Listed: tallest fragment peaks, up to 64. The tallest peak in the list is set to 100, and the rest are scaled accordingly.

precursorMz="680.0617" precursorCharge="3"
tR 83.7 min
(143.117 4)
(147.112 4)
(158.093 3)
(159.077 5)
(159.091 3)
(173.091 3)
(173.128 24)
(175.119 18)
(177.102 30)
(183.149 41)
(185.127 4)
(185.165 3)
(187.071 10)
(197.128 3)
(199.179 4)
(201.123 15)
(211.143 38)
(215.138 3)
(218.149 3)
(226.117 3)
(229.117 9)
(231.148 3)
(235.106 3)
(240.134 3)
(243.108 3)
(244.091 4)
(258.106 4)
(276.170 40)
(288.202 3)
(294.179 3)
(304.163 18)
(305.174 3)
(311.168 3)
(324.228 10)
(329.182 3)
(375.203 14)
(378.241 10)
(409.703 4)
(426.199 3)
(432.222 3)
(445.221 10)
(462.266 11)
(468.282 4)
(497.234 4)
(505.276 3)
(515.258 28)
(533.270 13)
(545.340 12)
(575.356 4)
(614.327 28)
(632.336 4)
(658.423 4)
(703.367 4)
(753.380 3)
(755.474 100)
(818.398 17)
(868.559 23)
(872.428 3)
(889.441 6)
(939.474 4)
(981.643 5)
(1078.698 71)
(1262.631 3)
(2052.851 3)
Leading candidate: [+57.0215]-FVAGTVADAAPILPISAVLR
Match probability: 70%
Lower-ranked matches: nothing close
Precursor neutral mass: 2037.163 Da
Ions assigned:
  175.119 y1
  288.202 y2
  545.340 y5
  658.423 y6
  755.474 y7
  378.241 y7 2+
  868.559 y8
  981.643 y9
  1078.698 y10
  304.163 b2
  375.203 b3
  432.222 b4
  533.270 b5
  632.336 b6
  703.367 b7
  818.398 b8
  889.441 b9
  158.093 y1-NH3
  515.258 b5-H2O
  614.327 b6-H2O
  177.102 a1
  276.170 a2
  505.276 a5
  159.077 int GT
  173.128 int TV-CO
  183.149 int PI-CO
  187.071 int AD
  201.123 int TV
  211.143 int PI
  240.134 int AAP
  258.106 int ADA
  324.228 int PIL
  329.182 int VAGT
  468.282 int PISAV

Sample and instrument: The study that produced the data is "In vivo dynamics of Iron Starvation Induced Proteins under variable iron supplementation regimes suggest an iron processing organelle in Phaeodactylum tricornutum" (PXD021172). Species: Phaeodactylum tricornutum. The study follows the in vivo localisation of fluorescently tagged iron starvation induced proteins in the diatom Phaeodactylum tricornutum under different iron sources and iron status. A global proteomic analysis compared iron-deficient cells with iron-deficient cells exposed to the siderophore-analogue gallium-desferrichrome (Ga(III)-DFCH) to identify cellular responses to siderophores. Protease for the digest: trypsin. The spectra were recorded on Q Exactive Plus.